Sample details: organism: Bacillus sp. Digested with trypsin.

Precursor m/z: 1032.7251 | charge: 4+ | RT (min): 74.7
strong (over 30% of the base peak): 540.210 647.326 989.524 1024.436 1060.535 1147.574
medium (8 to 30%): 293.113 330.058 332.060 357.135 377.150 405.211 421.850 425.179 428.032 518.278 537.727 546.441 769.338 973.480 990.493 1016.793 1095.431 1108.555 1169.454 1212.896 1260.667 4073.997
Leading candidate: TM(+15.99)QYLYANGDQHVFMDTSSYEQLELSATQIEEELK - high
PTMs: oxidation on M2
Monoisotopic mass: 4126.8664 Da
Precursor mass error: +1.2 ppm
Explained intensity: 55%
Bond coverage: 9 of 34
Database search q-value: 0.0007
Precursor neutral mass: 4126.871 Da
Assignments: {"internal YE": 293.113, "b3": 377.150, "internal QYL": 405.211, "y4": 518.278, "b4": 540.210, "y5": 647.326, "b13^2+": 769.338, "y8": 989.524, "y9": 1060.535, "y10": 1147.574, "y11": 1260.667}